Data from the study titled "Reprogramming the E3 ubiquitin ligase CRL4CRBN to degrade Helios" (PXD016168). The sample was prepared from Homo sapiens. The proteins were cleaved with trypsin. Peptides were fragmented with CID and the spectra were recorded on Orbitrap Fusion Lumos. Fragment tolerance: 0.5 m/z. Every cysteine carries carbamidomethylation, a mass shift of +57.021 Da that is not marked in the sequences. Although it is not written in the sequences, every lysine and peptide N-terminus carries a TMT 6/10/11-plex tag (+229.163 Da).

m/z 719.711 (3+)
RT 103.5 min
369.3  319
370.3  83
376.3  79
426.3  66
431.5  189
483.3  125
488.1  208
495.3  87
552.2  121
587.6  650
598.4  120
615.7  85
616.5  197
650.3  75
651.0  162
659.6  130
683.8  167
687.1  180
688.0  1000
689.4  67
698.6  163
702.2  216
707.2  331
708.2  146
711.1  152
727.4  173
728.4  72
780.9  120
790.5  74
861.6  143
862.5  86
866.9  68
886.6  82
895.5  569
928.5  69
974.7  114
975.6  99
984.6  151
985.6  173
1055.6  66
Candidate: M(ox)TQALALQAGSLEDGGPPR (99%)
Modified residues: oxidation on M1
Elemental formula: C88[13C]4H154N25[15N]O31S
Bonds covered: 11 of 18
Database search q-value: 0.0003
From protein: Liprin-alpha-3 (PPFIA3, O75145)
Location: 727-745
Protein's organism: Homo sapiens
Residues whose order the peaks leave open: M1-L5, G10-S11, P17-R19
Matched peaks: 369.3 is y(3) | 370.3 is y(3)+i | 426.3 is y(4) | 431.5 is b(6)(2+) | 483.3 is y(5) | 587.6 is b(9)(2+) | 598.4 is y(6) | 650.3 is b(11)-18(2+) | 659.6 is b(11)(2+) | 707.2 is b(12)-18(2+) | 727.4 is y(7) | 728.4 is y(7)+i | 790.5 is b(5) | 861.6 is b(6) | 862.5 is b(6)+i | 974.7 is b(7) | 984.6 is y(10) | 1055.6 is y(11)